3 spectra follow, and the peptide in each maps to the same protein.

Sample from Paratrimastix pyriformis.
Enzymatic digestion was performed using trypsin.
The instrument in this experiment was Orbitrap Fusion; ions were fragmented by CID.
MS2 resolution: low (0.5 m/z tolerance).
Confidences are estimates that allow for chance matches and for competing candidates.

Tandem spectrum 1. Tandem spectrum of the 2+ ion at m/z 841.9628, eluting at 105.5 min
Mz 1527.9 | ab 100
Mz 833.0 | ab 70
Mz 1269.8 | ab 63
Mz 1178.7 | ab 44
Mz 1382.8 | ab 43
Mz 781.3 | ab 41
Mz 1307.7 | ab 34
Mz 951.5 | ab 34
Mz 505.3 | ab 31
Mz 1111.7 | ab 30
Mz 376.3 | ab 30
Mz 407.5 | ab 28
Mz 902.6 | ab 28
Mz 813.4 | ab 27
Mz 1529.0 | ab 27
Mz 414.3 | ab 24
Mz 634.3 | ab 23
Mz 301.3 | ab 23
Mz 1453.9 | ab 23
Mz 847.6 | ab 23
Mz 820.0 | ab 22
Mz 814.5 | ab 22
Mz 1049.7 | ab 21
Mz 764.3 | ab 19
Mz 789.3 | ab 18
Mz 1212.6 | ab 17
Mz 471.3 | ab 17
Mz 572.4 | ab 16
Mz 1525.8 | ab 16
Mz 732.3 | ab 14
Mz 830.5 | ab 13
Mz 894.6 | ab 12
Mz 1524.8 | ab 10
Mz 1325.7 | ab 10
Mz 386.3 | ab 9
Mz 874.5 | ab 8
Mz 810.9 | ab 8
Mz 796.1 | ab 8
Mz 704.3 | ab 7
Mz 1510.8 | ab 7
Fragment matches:
  833.0 precursor-H2O 2+
  1269.8 y9
  1178.7 b9
  1382.8 y10
  781.3 y4
  1307.7 b10
  951.5 y6
  505.3 y2
  1111.7 y7
  376.3 y1
  902.6 b7
  414.3 b2
  301.3 b1
  1049.7 b8
  1212.6 y8
  471.3 b3
  572.4 b4
  894.6 y5
  386.3 a2
  704.3 a5
Match: [TMT6plex]-ALGTC[Carbamidomethyl]GLFEEK[TMT6plex]
Confidence: 0.99
Other possibilities: -

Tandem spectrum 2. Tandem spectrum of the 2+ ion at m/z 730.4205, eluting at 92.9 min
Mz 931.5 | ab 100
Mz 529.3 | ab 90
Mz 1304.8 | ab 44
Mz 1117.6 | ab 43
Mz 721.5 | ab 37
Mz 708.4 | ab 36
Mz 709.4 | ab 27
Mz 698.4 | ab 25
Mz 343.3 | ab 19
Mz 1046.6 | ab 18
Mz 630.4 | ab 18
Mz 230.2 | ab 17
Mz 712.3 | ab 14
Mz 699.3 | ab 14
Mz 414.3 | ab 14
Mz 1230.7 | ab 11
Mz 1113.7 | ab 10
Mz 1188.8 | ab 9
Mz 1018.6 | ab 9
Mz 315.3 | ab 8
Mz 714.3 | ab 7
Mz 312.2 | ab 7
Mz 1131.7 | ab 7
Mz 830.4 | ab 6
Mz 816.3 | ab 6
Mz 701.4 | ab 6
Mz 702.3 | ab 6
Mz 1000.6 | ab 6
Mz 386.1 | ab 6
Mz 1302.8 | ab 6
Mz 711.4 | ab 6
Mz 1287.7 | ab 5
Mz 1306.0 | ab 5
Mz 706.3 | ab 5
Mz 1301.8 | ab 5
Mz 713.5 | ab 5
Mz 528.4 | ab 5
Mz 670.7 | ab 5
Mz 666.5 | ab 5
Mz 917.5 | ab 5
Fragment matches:
  931.5 y9
  529.3 b3
  1117.6 y11
  721.5 precursor-H2O 2+
  343.3 b1
  1046.6 y10
  630.4 b4
  414.3 b2
  1113.7 b9-H2O
  1188.8 b10
  1018.6 b8
  315.3 a1
  714.3 y7-NH3
  312.2 y3-NH3
  1131.7 b9
  830.4 y8
  701.4 a5
  1000.6 b8-H2O
  711.4 b5-H2O
  917.5 b7
Match: [TMT6plex]-LADTVSTTLGPR
Confidence: 0.99
Other possibilities: -

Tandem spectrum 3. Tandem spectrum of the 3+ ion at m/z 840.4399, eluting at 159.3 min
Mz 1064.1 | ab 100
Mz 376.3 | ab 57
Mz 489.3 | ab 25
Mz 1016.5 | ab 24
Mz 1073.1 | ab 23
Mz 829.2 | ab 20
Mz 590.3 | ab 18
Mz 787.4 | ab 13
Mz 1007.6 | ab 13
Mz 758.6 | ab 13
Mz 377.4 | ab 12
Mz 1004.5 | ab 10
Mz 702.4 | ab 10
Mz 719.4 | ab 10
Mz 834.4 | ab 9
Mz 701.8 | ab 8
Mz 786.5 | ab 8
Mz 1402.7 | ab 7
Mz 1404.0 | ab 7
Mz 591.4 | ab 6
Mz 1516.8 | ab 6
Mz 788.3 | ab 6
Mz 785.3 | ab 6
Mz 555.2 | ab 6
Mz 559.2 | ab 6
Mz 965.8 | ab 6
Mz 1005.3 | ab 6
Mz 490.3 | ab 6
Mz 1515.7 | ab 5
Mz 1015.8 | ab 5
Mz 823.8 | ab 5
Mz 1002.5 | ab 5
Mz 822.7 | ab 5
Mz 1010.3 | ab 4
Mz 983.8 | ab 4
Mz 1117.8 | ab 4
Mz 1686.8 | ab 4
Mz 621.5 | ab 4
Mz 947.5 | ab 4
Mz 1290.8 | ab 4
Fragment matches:
  376.3 y1
  489.3 y2
  590.3 y3
  787.4 b15 2+
  758.6 b14 2+
  377.4 y1 13C
  1004.5 y7
  702.4 y4-NH3
  719.4 y4
  834.4 y5
  701.8 b13 2+
  1402.7 b13
  591.4 y3 13C
  1516.8 b14 13C
  785.3 b8
  555.2 b6
  559.2 y8 2+
  1005.3 y7 13C
  490.3 y2 13C
  1515.7 b14
  1015.8 b19 2+
  1117.8 y8
  947.5 y6
Match: NALNAATEAC[Carbamidomethyl]C[Carbamidomethyl]LILGIDETIK[TMT6plex]
Confidence: 0.99
Other possibilities: -

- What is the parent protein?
  T-complex protein 1 subunit eta (PAPYR_10108, A0ABQ8U6R9).

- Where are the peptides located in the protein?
  LADTVSTTLGPR (10-21), ALGTCGLFEEK (319-329), NALNAATEACCLILGIDETIK (479-499).

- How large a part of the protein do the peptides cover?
  That is 44 of 537 residues, so 8%.